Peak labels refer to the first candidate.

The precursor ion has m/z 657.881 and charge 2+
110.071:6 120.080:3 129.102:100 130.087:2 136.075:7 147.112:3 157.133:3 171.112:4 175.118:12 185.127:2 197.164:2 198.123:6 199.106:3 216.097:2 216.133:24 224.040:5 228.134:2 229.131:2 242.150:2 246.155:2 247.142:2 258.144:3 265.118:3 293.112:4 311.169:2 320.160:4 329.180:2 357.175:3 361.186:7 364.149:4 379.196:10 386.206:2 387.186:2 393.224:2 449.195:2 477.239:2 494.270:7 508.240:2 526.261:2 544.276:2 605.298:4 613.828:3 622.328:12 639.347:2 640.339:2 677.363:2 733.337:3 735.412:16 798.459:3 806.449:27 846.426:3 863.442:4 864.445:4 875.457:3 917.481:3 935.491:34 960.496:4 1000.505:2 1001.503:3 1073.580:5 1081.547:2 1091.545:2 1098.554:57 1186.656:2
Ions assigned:
129.102 → y1-H2O
130.087 → y1-NH3
147.112 → y1
258.144 → y2-H2O
386.206 → y3-H2O
387.186 → y3-NH3
960.496 → y8
1073.580 → y9
1186.656 → y10
Putative peptide: KLLTQDLVQEK
Conf.: 65%
Other candidates: KLITQDLVQEK, 25%
Leucine and isoleucine cannot be told apart here.
Looks chimeric with: SKYEALQTFAR/2 at m/z 657.34, with y1 175.118, b2 216.133, y2 246.155, b3 379.196, y3 393.224, y4 494.270, b4 508.240, y5 622.328, y6 735.412, y7 806.449, y8 935.491, y9 1098.554

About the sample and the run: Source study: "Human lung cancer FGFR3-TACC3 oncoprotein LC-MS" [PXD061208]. Sample origin: Homo sapiens. The peptides result from digestion with trypsin. Spectra from Orbitrap Exploris 480, fragmentation method HCD.